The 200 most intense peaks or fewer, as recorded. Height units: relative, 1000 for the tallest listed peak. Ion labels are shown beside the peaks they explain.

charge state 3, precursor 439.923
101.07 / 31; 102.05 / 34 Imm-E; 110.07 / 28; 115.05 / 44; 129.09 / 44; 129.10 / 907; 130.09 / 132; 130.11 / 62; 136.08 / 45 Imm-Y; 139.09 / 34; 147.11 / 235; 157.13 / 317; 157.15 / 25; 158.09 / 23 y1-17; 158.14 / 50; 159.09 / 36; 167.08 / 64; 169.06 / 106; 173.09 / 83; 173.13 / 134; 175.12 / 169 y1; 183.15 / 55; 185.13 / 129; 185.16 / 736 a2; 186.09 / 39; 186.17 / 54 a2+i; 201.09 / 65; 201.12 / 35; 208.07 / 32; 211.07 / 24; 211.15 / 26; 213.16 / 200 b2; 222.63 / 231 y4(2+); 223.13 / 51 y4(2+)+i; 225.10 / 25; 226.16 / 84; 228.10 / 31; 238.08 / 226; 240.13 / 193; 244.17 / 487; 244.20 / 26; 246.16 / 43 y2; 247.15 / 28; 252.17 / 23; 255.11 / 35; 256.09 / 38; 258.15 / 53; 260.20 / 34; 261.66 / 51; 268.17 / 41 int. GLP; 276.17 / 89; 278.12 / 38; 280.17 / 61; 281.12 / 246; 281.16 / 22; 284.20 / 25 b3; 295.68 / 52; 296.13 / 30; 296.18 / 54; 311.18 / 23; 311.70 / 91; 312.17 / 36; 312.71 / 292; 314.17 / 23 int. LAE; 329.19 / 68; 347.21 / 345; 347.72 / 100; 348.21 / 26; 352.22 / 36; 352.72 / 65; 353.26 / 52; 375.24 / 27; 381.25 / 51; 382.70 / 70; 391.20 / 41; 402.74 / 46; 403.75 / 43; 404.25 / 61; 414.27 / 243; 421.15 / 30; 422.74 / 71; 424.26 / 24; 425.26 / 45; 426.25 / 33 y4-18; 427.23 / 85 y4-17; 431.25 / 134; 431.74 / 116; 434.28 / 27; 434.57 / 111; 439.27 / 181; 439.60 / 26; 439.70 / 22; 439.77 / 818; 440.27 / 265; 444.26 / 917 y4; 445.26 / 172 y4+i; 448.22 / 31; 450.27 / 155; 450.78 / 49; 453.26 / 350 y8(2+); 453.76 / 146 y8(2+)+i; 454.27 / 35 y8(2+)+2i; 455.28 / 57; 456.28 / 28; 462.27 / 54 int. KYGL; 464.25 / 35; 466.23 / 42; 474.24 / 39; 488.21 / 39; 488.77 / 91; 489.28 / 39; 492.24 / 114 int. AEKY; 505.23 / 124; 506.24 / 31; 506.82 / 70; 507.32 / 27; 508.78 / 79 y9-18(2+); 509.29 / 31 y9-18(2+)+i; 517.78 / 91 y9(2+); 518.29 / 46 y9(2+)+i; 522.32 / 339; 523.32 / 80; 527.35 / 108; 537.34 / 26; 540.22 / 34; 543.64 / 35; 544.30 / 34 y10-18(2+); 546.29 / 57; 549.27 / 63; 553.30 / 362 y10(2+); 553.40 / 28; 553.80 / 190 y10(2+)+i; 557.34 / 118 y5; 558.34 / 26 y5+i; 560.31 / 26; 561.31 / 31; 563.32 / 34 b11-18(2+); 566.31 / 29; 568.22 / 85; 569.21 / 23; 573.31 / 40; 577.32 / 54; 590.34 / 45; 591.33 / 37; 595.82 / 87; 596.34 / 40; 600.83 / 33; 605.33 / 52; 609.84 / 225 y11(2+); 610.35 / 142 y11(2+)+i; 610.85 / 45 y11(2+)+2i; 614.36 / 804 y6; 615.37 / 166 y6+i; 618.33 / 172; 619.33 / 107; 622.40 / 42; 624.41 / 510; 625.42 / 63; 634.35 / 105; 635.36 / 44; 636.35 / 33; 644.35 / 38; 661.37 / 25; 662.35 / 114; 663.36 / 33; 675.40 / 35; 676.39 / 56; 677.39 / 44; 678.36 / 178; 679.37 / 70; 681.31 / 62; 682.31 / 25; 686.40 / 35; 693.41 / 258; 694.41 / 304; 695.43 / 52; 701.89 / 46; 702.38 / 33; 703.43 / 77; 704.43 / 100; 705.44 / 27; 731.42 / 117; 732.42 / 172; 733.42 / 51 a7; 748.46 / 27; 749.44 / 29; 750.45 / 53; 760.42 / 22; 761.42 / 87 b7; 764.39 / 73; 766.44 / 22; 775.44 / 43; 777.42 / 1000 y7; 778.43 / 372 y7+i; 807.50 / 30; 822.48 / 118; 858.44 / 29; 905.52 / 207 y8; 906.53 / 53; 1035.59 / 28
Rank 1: VLAEKYGLPTAR, 0.99
Modified residues: none
Chemical formula: C60H100N16O17
Theoretical neutral mass: 1316.7452 Da
Intensity explained: 36%
Backbone bonds with an ion: 10 of 11
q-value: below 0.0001
Protein's organism: Akkermansia muciniphila
Order taken from the database: P9-T10

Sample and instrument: The biological source of the sample is Akkermansia muciniphila ATCC BAA-835. Experimental condition: strain: MucT (ATCC BAA-835); material: cells; medium: basal medium; treatment: vehicle control; time: 12 h. Proteolysis was carried out with trypsin. Instrument = Orbitrap Exploris 480; fragmentation = HCD.